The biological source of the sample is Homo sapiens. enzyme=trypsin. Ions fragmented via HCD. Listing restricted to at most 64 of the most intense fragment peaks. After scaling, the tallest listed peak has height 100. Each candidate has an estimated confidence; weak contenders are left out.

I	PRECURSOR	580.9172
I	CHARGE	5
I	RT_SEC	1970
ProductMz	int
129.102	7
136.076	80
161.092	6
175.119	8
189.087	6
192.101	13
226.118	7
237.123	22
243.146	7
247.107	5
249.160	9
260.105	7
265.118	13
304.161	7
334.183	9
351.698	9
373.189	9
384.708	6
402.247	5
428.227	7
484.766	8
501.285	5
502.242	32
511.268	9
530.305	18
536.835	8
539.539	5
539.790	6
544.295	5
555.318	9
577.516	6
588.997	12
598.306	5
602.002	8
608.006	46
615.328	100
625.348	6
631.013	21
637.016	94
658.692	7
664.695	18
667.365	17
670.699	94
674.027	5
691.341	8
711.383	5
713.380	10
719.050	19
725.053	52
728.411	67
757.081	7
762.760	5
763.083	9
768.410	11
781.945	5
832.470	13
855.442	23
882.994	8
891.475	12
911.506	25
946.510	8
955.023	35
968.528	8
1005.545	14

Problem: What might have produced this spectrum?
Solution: NKGAMIIYTSGTTGRPKGVLSTHQNIR (confidence 99%)

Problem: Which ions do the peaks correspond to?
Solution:
- 136.076: immonium Y
- 161.092: TS-CO internal
- 175.119: y_1+
- 189.087: TS internal
- 226.118: b_2-NH3+
- 237.123: YT-CO internal
- 243.146: b_2+
- 247.107: YT-H2O internal
- 260.105: GAM internal
- 265.118: YT internal
- 334.183: y_5++
- 373.189: GAMI internal
- 384.708: y_6++
- 402.247: y_3+
- 428.227: y_7++
- 484.766: y_8++
- 502.242: b_5+
- 530.305: y_4+
- 555.318: y_15+++
- 577.516: p-NH3^5
- 588.997: y_16+++
- 598.306: b_6-NH3+
- 608.006: y_17+++
- 615.328: b_6+
- 637.016: y_18+++
- 667.365: y_5+
- 670.699: y_19+++
- 711.383: b_7-NH3+
- 725.053: y_20+++
- 728.411: b_7+
- 768.410: y_6+
- 781.945: y_14++
- 832.470: y_15++
- 855.442: y_7+
- 882.994: y_16++
- 891.475: b_8+
- 911.506: y_17++
- 946.510: y_18-NH3++
- 955.023: y_18++
- 968.528: y_8+
- 1005.545: y_19++

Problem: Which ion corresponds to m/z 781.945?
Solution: The peak at m/z 781.945 is the ion y_14++, which here means the last 14 residues (GRPKGVLSTHQNIR), charge 2+.

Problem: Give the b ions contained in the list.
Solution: b2, b5, b6, b7 and b8.

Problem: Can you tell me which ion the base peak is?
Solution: m/z 615.328 is b_6+: the first 6 residues (NKGAMI), charge 1+.

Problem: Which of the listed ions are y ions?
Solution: y1, y3, y4, y5, y6, y7, y8, y14, y15, y16, y17, y18, y19 and y20.